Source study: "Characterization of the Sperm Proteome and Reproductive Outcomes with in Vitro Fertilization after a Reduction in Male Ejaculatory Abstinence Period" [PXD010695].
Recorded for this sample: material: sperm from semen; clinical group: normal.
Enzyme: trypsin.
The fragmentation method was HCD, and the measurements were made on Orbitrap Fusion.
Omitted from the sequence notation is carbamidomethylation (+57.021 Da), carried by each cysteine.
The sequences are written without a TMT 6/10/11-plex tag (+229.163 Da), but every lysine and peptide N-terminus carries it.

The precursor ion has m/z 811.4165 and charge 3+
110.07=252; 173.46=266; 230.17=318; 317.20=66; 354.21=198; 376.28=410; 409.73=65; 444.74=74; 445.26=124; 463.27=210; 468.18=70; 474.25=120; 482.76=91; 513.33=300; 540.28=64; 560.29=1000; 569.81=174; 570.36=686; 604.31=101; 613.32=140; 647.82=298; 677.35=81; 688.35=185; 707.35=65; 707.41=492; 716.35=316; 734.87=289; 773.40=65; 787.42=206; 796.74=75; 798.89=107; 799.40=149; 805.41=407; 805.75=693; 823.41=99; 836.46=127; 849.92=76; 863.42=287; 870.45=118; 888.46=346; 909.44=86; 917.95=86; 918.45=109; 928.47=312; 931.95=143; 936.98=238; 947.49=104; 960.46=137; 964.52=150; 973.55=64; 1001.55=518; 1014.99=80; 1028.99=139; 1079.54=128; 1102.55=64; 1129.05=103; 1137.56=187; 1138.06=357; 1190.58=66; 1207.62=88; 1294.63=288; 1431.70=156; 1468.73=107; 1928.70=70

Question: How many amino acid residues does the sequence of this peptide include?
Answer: Its length is 17 residues.

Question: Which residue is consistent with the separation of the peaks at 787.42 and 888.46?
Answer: Gap: 101.04 | Match: threonine (T) | Residue mass: 101.05

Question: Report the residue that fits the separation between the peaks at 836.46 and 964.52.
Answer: The match is glutamine (Q): gap 128.06, residue mass 128.06.

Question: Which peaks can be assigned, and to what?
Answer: y1 = 376.28 | y2 = 513.33 | y3 = 570.36 | y4 = 707.41 | y4^2+ = 354.21 | y5 = 836.46 | y6 = 964.52 | y6^2+ = 482.76 | y7 = 1079.54 | y7^2+ = 540.28 | y8^2+ = 604.31 | y9 = 1294.63 | y9^2+ = 647.82 | y10 = 1431.70 | y10^2+ = 716.35 | y12^2+ = 823.41 | y14^2+ = 936.98 | b1 = 317.20 | b2 = 445.26 | b3 = 560.29 | b4 = 688.35 | b5 = 787.42 | b6 = 888.46 | b7 = 1001.55 | b8^2+ = 569.81 | b9^2+ = 613.32 | b10^2+ = 677.35 | b11 = 1468.73 | b11^2+ = 734.87 | b12^2+ = 798.89 | b13^2+ = 863.42 | b14^2+ = 931.95 | b15^2+ = 960.46 | b16^2+ = 1028.99 | y5-18^2+ = 409.73 | y6-17 = 947.49 | y6-17^2+ = 474.25 | y8-17 = 1190.58 | y10-18^2+ = 707.35 | y14-17^2+ = 928.47 | b6-18 = 870.45 | a7 = 973.55 | parent-18^3+ = 805.41 | parent-17^3+ = 805.75 | int(HSQD) = 468.18 | immonium H = 110.07 | intact tag = 230.17 | b12^2+ iso1 = 799.40

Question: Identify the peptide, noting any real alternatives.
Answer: SQN[Deamidated]QVTIHSQDQEHGHK (prob. 0.99)

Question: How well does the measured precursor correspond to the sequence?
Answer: Calculated m/z: 811.4155; error: +1.3 ppm.

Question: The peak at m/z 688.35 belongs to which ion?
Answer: The peak at m/z 688.35 is assigned to b4, which represents the first 4 residues (SQNQ), charge 1+.